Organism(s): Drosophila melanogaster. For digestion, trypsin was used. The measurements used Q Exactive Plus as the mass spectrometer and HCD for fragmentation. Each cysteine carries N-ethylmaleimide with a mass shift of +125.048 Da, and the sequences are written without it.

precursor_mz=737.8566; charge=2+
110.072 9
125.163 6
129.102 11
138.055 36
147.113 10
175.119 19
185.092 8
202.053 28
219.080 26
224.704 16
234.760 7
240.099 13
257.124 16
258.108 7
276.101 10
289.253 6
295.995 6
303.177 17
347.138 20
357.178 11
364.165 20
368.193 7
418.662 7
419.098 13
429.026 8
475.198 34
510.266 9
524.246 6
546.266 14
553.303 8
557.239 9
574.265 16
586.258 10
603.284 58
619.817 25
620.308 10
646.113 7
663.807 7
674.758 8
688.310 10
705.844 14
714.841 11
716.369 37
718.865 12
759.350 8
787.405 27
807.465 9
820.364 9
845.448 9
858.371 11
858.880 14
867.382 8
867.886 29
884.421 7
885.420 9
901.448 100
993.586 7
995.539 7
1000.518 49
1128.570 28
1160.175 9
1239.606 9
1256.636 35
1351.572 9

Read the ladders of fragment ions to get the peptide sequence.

The precursor m/z of 737.8566 at charge 2+ translates to a neutral mass of 1473.699 Da.

We read the y series from the C-terminus, starting from water plus a proton (19.018):
y1 175.119: +156.101 = R
y2 303.177: +128.058 = Q
y4 546.266: +243.089 = a gap (could be D + Q, or E + N, or G + W, in either order)
y5 603.284: +57.018 = G
y6 716.369: +113.085 = L/I
y7 787.405: +71.036 = A
y8 901.448: +114.043 = N
y9 1000.518: +99.070 = V
y10 1128.570: +128.052 = Q
y11 1256.636: +128.066 = Q
From the last y ion to the intact peptide (MH+): 218.07 = a gap (could be A + M(+15.99), or M + S, in either order)

b series, N-terminal end first, starting from the mass of a proton (1.007):
b2 219.080: +218.073 = a gap (could be A + M(+15.99), or M + S, in either order)
b3 347.138: +128.058 = Q
b4 475.198: +128.060 = Q
b5 574.265: +99.067 = V
b6 688.310: +114.045 = N
b7 759.350: +71.040 = A

Partial sequence: [218.073]QQVNALG[243.089]QR. Mass does not tell L from I, so L stands for either.

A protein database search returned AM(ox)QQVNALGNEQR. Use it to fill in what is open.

218.073: AM(ox), 218.073 by calculation
243.089: NE, 243.086 by calculation
Whole peptide: calculated 1473.699 Da, measured 1473.699.

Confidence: 0.99
Peak labels: 175.12 is y1, 303.18 is y2, 546.27 is y4, 603.28 is y5, 716.37 is y6, 787.41 is y7, 901.45 is y8, 1000.52 is y9, 1128.57 is y10, 1256.64 is y11, 219.08 is b2, 347.14 is b3, 475.20 is b4, 574.27 is b5, 688.31 is b6, 759.35 is b7, 586.26 is y5-NH3, 884.42 is y8-NH3, 1239.61 is y11-NH3, 619.82 is y11-H2O++, 620.31 is y11-NH3++, 510.27 is b5-CH4SO, 557.24 is b5-NH3, 240.10 is EQ-H2O internal, 257.12 is QQ internal, 258.11 is EQ internal, 276.10 is M(ox)Q internal